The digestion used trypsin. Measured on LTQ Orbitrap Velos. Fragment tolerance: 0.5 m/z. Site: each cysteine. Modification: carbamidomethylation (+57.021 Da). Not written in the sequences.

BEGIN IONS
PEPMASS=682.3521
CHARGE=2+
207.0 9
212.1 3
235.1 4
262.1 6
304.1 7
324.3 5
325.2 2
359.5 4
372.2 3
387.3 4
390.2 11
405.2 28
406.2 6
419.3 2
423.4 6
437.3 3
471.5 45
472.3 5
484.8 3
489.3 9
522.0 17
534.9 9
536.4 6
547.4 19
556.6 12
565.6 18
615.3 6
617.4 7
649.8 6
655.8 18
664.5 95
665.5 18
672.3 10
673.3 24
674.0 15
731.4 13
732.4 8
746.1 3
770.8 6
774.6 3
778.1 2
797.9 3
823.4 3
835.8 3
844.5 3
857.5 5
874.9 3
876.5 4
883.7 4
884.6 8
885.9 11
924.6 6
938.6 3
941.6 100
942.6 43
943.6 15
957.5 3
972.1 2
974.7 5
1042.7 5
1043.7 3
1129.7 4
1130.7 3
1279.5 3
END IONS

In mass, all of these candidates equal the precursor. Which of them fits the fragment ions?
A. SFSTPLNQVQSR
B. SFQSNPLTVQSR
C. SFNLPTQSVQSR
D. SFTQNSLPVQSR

Answer: A

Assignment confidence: very high
Fragment annotation: 262.1: y2 | 390.2: y3 | 489.3: y4 | 617.4: y5 | 731.4: y6 | 844.5: y7 | 941.6: y8 | 471.5: y8^2+ | 1042.7: y9 | 522.0: y9^2+ | 1129.7: y10 | 565.6: y10^2+ | 235.1: b2 | 974.7: b9 | 372.2: y3-18 | 924.6: y8-17 | 556.6: y10-18^2+ | 304.1: b3-18 | 405.2: b4-18 | 615.3: b6-18 | 857.5: b8-18 | 957.5: b9-17 | 207.0: a2 | 673.3: precursor-18^2+ | 406.2: b4-18 isotope | 732.4: y6 isotope | 942.6: y8 isotope | 1043.7: y9 isotope | 1130.7: y10 isotope